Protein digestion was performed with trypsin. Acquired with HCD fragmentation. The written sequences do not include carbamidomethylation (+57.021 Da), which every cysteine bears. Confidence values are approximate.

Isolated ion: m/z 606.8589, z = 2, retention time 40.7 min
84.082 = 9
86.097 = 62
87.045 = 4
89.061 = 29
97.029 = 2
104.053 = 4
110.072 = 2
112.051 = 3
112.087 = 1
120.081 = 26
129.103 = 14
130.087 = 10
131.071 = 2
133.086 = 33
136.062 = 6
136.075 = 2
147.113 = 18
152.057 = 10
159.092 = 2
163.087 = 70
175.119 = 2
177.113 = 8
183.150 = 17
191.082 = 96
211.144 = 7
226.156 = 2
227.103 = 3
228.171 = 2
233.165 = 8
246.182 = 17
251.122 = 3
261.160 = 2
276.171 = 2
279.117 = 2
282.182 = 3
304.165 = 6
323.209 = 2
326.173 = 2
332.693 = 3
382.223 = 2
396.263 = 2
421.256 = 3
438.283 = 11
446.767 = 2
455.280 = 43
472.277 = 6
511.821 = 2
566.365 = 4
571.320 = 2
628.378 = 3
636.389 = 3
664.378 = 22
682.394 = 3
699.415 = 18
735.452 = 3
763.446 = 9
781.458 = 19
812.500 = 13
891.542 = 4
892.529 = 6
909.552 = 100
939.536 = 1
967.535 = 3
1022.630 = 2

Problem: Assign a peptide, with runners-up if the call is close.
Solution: {"[Carbamyl]-FIPLARPEVK": "99%"}

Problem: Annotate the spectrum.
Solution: 147.113 is y(1) | 246.182 is y(2) | 472.277 is y(4) | 628.378 is y(5) | 699.415 is y(6) | 812.500 is y(7) | 909.552 is y(8) | 455.280 is y(8)²⁺ | 1022.630 is y(9) | 511.821 is y(9)²⁺ | 191.082 is b(1) | 304.165 is b(2) | 967.535 is b(8) | 129.103 is y(1)-H2O | 130.087 is y(1)-NH3 | 228.171 is y(2)-H2O | 682.394 is y(6)-NH3 | 891.542 is y(8)-H2O | 892.529 is y(8)-NH3 | 446.767 is y(8)-NH3²⁺ | 163.087 is a(1) | 276.171 is a(2) | 939.536 is a(8) | 183.150 is internal IP-CO | 211.144 is internal IP | 227.103 is internal PE | 282.182 is internal PLA | 326.173 is internal PEV | 438.283 is internal PLAR | 664.378 is internal PLARPE | 84.082 is K-NH3 immonium | 86.097 is L/I immonium | 112.087 is R-NH3 immonium | 120.081 is F immonium

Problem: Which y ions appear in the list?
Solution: y1, y2, y4, y5, y6, y7, y8 and y9.

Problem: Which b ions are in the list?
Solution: b1, b2 and b8.

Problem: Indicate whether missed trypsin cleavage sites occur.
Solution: Missed sites: 0.